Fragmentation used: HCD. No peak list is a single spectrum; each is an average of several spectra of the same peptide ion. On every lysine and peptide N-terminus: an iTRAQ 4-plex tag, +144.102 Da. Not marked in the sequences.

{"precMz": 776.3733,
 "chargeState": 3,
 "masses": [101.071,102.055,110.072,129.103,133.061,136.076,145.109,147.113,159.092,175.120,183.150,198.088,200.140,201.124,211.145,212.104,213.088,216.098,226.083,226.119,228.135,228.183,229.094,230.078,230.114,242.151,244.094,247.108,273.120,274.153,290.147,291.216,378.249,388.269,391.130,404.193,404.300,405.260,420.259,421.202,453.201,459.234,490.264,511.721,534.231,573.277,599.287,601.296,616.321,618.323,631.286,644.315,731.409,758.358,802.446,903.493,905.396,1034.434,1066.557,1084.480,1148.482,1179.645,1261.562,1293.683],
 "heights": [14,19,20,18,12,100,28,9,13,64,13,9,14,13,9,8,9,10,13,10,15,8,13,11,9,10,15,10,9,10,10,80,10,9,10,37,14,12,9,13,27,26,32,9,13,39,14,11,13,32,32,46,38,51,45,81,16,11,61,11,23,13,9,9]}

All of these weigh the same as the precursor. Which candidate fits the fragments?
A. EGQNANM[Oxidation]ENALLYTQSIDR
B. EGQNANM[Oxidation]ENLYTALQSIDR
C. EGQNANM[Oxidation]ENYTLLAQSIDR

B fits best.

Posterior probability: 0.99
Annotation: 175.120 is y1, 290.147 is y2, 490.264 is y4, 618.323 is y5, 731.409 is y6, 802.446 is y7, 903.493 is y8, 1066.557 is y9, 1179.645 is y10, 1293.683 is y11, 274.153 is b1, 459.234 is b3, 573.277 is b4, 644.315 is b5, 758.358 is b6, 905.396 is b7, 1034.434 is b8, 1148.482 is b9, 1261.562 is b10, 273.120 is y2-NH3, 601.296 is y5-NH3, 1084.480 is b9-CH4SO, 616.321 is a5, 198.088 is internal QS-H2O, 200.140 is internal NL-CO, 201.124 is internal SI, 216.098 is internal QS, 226.083 is internal EN-H2O, 228.135 is internal NL, 242.151 is internal LQ, 244.094 is internal EN, 391.130 is internal NM[Oxidation]E, 101.071 is immonium Q, 102.055 is immonium E, 136.076 is immonium Y, 145.109 is cleaved tag